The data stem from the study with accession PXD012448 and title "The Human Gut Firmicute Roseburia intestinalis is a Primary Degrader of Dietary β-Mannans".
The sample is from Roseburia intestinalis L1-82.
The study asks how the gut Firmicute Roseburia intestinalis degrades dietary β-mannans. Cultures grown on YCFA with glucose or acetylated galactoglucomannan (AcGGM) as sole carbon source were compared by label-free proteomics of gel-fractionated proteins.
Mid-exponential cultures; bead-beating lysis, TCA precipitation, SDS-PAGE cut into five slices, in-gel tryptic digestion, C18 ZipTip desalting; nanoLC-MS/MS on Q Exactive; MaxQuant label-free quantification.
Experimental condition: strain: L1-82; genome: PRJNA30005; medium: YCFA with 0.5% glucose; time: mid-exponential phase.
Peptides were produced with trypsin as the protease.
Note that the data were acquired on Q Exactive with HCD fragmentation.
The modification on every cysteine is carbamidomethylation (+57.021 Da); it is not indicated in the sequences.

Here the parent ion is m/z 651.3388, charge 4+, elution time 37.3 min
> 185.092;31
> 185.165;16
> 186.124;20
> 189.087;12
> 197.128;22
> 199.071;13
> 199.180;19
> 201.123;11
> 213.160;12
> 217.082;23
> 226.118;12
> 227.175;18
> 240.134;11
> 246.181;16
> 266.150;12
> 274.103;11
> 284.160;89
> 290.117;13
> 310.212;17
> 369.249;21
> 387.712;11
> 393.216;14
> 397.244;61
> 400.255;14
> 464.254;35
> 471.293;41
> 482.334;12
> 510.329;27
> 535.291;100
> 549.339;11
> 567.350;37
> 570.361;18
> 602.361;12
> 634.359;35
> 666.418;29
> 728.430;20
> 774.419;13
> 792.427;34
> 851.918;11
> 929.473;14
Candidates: {"SPVILGVSEGAGKYM[+15.9949]TGFGTVAAM[+15.9949]VK": "90%"}
Mods: oxidation on M15 and oxidation on M24; Precursor mass error: +3.0 ppm; Intensity explained: 95%; Backbone bonds with an ion: 12 of 25; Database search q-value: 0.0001; From protein: Fructose-1,6-bisphosphate aldolase, class II (fba, C7G5D8); Residues: 42-67; Species: Roseburia intestinalis; Neutral mass: 2601.326 Da
Fragment assignments:
246.181	y2
393.216	y3
464.254	y4
535.291	y5
634.359	y6
792.427	y8
185.092	b2
284.160	b3
397.244	b4
510.329	b5
567.350	b6
666.418	b7
400.255	y4-CH4SO
471.293	y5-CH4SO
570.361	y6-CH4SO
728.430	y8-CH4SO
774.419	y8-H2O
387.712	y8-H2O(2+)
851.918	y17-H2O(2+)
266.150	b3-H2O
549.339	b6-H2O
369.249	a4
482.334	a5
185.165	int(VI-CO)
186.124	int(GK)
189.087	int(SE-CO)
197.128	int(PV)
199.071	int(SE-H2O)
199.180	int(IL-CO)
201.123	int(TV)
213.160	int(VI)
217.082	int(SE)
227.175	int(IL)
274.103	int(SEG)
290.117	int(AAM[+15.9949])
310.212	int(PVI)